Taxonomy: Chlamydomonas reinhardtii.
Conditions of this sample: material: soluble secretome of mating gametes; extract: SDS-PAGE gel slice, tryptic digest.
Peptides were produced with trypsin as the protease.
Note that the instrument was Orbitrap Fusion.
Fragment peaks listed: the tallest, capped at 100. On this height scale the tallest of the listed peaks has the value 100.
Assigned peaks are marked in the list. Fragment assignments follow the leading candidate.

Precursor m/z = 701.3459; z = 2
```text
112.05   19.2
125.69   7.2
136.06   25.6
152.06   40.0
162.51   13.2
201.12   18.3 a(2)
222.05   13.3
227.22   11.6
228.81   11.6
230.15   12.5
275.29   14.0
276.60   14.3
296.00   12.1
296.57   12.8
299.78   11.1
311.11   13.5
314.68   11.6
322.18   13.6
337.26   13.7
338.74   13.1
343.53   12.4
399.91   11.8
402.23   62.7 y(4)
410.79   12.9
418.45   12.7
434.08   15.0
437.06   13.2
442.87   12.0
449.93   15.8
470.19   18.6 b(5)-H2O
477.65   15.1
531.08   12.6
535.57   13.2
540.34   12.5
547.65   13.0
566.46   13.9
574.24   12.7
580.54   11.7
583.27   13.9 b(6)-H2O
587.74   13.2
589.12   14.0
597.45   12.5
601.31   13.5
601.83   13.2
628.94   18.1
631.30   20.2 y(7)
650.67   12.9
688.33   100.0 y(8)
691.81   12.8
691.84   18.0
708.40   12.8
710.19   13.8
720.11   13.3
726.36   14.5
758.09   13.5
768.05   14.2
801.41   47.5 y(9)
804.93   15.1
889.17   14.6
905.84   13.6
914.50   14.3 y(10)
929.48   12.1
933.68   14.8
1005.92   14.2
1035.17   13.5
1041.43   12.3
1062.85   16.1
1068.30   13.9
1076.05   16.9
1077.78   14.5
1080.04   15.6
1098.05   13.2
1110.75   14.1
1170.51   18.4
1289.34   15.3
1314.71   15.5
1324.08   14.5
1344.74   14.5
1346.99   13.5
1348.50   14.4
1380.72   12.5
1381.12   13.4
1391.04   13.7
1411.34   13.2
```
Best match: DLDGSLIGGGDPSAK
Est. probability: 90%
Not ruled out: none close
Mods: none | Elemental formula: C58H96N16O24 | Theoretical neutral mass: 1400.6783 Da | Precursor error: -0.8 ppm | Bond coverage: 5 of 14 | From protein: Fibrocystin-L (CHLRE_07g340450v5, A0A2K3DKH4) | Stretches of unproven order: D1-S5, G9-D11, P12-K15